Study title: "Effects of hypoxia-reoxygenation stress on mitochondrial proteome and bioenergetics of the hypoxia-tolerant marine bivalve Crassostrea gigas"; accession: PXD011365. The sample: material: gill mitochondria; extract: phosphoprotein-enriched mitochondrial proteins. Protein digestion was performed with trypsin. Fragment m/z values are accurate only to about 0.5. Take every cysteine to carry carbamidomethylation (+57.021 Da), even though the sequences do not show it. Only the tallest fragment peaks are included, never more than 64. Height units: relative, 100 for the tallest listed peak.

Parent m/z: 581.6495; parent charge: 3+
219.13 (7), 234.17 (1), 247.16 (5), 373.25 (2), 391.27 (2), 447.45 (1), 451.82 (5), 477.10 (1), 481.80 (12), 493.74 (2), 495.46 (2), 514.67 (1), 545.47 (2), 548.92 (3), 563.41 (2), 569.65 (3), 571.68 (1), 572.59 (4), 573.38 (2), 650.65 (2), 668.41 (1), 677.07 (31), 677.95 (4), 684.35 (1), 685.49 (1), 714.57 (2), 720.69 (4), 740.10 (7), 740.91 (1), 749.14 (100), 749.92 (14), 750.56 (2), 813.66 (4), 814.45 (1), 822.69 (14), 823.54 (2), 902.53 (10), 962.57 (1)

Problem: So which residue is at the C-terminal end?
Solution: Arginine, R.

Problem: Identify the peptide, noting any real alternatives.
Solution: VFGSPLLNNQTIHFR (high)

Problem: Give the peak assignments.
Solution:
ion	m/z
a2	219.13
b2	247.16
b4	391.27
y11+++	451.82
y14+++	548.92
y11++	677.07
y12++	720.69
y13-H2O++	740.10
y13++	749.14
y14-H2O++	813.66
y14++	822.69

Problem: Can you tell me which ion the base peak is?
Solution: m/z 749.14, ion y13++, the last 13 residues (GSPLLNNQTIHFR), charge 2+.

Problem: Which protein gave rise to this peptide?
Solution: Acyl-CoA dehydrogenase 6 (A0A8W8N0W7), residues 312 to 326; the same sequence is also encoded elsewhere (other genes: 1).

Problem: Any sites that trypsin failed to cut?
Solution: The peptide contains none.

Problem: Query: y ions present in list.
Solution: y11, y12, y13 and y14.